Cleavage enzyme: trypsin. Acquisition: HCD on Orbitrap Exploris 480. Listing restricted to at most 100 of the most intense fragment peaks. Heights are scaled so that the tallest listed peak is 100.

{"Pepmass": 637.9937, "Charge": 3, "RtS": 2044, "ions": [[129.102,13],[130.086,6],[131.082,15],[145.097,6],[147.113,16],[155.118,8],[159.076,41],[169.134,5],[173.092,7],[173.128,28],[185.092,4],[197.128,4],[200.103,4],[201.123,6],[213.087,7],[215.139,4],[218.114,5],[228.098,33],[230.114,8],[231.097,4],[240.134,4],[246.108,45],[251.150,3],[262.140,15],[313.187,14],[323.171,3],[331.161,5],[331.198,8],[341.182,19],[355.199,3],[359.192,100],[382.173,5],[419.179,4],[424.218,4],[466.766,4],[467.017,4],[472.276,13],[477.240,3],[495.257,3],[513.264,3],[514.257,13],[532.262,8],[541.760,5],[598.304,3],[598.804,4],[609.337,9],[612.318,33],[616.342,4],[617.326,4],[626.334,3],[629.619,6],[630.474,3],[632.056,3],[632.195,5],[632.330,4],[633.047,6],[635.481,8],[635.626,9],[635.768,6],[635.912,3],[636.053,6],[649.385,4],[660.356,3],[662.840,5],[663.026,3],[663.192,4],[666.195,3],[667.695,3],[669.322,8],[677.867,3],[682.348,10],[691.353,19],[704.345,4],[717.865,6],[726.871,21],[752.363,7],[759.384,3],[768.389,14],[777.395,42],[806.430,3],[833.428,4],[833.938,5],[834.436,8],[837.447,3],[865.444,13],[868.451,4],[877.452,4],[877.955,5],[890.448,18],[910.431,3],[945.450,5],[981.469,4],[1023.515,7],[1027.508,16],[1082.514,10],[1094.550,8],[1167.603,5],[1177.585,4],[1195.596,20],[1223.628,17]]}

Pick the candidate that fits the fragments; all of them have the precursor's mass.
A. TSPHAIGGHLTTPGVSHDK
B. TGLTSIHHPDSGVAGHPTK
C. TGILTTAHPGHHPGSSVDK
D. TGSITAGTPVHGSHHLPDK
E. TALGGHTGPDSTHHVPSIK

Final answer: D, TGSITAGTPVHGSHHLPDK. Ion types: b and y; matched: 3 for A, 6 for B, 6 for C, 19 for D and 2 for E.

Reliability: high, 99%
Explained peaks: 129.102: y1-H2O, 130.086: y1-NH3, 131.082: a2, 145.097: int. TA-CO, 147.113: y1, 159.076: b2, 169.134: int. PV-CO, 173.092: int. TA, 173.128: int. SI-CO, 185.092: int. PD-CO, 197.128: int. PV, 201.123: int. SI, 213.087: int. PD, 215.139: int. IT, 218.114: a3, 228.098: b3-H2O, 230.114: int. TAG, 246.108: b3, 251.150: int. HL, 262.140: y2, 331.161: int. TAGT, 331.198: a4, 341.182: b4-H2O, 355.199: int. GTPV, 359.192: b4, 419.179: int. HGSH, 472.276: y4, 513.264: b6-H2O, 514.257: y9²⁺, 609.337: y5, 612.318: y11²⁺, 662.840: y12²⁺, 682.348: y13-H2O²⁺, 691.353: y13²⁺, 717.865: y14-H2O²⁺, 726.871: y14²⁺, 768.389: b9-H2O, 777.395: b16²⁺, 833.428: y7, 833.938: y16²⁺, 834.436: y16²⁺ M+1, 868.451: y17-H2O²⁺, 877.452: y17²⁺, 877.955: y17²⁺ M+1, 890.448: y8, 1027.508: y9, 1223.628: y11